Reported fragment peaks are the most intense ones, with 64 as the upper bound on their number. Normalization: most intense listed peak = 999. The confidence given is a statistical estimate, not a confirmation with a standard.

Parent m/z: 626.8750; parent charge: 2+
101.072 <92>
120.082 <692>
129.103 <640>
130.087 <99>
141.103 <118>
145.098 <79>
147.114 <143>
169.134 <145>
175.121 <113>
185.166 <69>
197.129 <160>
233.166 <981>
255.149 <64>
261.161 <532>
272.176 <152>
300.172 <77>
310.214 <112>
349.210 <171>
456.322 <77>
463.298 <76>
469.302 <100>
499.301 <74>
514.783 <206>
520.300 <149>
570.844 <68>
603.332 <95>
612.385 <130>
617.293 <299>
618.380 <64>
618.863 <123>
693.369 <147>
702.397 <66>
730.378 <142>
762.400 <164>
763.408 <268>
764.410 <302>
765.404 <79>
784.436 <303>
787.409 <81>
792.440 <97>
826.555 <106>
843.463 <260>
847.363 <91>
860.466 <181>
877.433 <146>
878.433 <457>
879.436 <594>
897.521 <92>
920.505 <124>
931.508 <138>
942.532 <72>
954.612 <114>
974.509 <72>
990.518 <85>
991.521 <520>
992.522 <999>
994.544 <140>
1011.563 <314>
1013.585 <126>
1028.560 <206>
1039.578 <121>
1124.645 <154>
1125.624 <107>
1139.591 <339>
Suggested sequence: KLNLGDIGGIPR [0.90]
Modifications: none | Precursor mass error: +4.4 ppm | Share of listed intensity explained: 12% | Backbone bonds with an ion: 8 of 11 | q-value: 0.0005 | Peptide ends: one end was not made by the enzyme | Stretches of unproven order: G5-D6, G8-I10
Ion assignments:
ion	m/z
y1	175.12
y2-17	255.15
y2	272.18
y5	499.30
y6	612.39
y8	784.44
y9	897.52
y10-17	994.54
y10	1011.56
y11	1124.65

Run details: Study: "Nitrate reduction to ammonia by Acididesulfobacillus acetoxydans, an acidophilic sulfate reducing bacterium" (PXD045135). Sampled organism(s): Acididesulfobacillus acetoxydans. Sample details: strain: DSM 29876; material: cells; medium: anoxic basal medium with glycerol and yeast extract; time: mid-exponential phase; treatment: nitrate as electron acceptor (20 mM nitrate). Protein digestion was performed with trypsin. Measured on Orbitrap Exploris 480 (HCD).